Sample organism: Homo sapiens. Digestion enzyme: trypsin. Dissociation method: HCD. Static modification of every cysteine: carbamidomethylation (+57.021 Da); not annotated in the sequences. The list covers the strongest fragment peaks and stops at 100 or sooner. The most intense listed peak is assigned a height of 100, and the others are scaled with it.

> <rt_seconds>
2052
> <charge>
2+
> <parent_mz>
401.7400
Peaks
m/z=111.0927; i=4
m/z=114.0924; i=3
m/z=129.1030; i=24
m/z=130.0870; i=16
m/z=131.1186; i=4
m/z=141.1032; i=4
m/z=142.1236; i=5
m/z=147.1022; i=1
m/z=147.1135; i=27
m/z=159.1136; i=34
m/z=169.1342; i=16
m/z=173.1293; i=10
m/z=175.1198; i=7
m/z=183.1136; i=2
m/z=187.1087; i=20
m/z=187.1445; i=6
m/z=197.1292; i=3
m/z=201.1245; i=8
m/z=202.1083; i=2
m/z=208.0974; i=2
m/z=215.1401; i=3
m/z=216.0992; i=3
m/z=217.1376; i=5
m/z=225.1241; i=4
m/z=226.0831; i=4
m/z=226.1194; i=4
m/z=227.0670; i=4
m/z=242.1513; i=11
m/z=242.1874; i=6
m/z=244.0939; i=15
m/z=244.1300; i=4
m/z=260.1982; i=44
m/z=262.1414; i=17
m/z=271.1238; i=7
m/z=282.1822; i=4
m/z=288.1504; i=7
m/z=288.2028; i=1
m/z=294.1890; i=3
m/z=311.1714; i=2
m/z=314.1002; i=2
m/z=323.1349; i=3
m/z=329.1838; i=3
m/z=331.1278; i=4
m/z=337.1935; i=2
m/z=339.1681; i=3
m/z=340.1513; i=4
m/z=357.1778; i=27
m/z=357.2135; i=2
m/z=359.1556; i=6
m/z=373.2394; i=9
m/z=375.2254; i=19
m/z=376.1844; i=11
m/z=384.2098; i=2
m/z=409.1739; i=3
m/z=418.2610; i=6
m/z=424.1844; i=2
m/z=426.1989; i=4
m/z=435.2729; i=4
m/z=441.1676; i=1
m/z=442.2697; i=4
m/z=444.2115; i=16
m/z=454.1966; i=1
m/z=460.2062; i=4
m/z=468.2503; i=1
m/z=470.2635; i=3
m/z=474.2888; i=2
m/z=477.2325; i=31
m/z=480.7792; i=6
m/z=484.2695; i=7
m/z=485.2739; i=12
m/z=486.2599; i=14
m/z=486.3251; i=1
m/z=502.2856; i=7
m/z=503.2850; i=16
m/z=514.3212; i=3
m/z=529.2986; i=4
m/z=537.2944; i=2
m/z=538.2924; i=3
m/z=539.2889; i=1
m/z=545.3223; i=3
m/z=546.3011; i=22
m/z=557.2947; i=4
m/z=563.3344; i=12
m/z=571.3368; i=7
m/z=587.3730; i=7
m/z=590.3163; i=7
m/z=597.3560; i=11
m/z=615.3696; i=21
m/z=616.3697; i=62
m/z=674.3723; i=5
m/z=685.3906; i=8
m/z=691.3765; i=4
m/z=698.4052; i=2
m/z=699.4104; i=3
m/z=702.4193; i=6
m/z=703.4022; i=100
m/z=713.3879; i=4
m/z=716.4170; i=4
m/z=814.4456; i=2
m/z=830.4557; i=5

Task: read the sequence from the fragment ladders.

The precursor, m/z 401.7400 with charge state 2+, has neutral mass 801.465 Da.

With water plus a proton (19.018) as the starting point, the y ladder from the C-terminus reads:
y1 147.1135: +128.0957 = K
y2 260.1982: +113.0847 = L/I
y3 375.2254: +115.0272 = a gap consistent with D
y4 503.2850: +128.0596 = Q
y5 616.3697: +113.0847 = L/I
y6 703.4022: +87.0325 = S
Remainder from the last y ion to MH+: 99.07 = V

The steps fix VSLQ[115.0272 Da]LK, where a mass stands for residues that they leave open. L is written for L/I.

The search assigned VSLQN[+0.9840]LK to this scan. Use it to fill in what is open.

- N[+0.9840]: calculated 115.027, observed 115.0272
The peptide's calculated mass is 801.460 Da.

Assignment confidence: very strong, 99%
Ions assigned:
y1 147.11
y2 260.20
y3 375.23
y4 503.29
y5 616.37
y6 703.40
b2 187.11
y1-18 129.10
y1-17 130.09
y2-18 242.19
y3-18 357.21
y4-18 485.27
y4-17 486.26
y6-18 685.39
b3-18 282.18
a2 159.11
int. SL-28 173.13
int. SL-18 183.11
int. SL 201.12
int. QN[+0.9840]-28 216.10
int. LQ 242.15
int. QN[+0.9840] 244.09
int. SLQ-18 311.17
int. SLQ 329.18
int. LQN[+0.9840] 357.18
int. SLQN[+0.9840] 444.21
int. LQN[+0.9840]L 470.26